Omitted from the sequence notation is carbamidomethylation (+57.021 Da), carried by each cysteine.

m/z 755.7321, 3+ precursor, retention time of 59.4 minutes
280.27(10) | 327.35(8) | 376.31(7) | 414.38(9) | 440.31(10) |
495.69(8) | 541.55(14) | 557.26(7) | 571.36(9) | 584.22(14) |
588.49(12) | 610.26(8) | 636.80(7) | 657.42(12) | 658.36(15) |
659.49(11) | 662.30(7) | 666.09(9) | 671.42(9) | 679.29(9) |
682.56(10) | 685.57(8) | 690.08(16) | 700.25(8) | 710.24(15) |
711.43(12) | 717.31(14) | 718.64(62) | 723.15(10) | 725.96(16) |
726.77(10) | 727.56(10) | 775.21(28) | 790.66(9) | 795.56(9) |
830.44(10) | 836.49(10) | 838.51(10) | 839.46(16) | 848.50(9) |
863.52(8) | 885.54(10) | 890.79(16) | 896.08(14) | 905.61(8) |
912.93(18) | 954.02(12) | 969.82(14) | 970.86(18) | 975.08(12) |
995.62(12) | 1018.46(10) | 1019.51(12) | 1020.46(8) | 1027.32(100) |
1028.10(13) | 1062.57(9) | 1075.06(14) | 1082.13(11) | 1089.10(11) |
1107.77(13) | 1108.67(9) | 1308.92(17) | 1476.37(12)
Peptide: VLNNM(ox)EIGASLFDKEGATIVK (near certain)
PTMs: oxidation on M5; Chemical formula: C99H165N25O33S; Calculated mass: 2264.1722 Da; Explained intensity: 38%; Cleavages seen: 9 of 20; Protein: Phosphoglycerate kinase 2 (PGK2, Q6RI85); Position in protein: 247-267; Protein's organism: Sus scrofa
Labelled peaks: 588.49 = y6 | 1107.77 = y10 | 690.08 = y13++ | 718.64 = y14++ | 912.93 = y17++ | 1027.32 = y19++ | 723.15 = y20+++ | 327.35 = b3 | 830.44 = b7 | 954.02 = b18++ | 717.31 = b6 or y7 | 775.21 = y15++ or b14++ | 839.46 = b15++ or y16++ | 1108.67 = y10 isotope

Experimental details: Species: Sus scrofa domesticus. Experimental condition: strain: Pietrain; material: epididymal spermatozoa; health: mature fertile; fraction: gel band 15; extract: SDS extraction, SDS-PAGE in-gel tryptic digest. The protease here was trypsin. Spectra from LTQ Orbitrap Velos, fragmentation method CID. Fragments were measured at unit resolution, so match them within 0.5 m/z.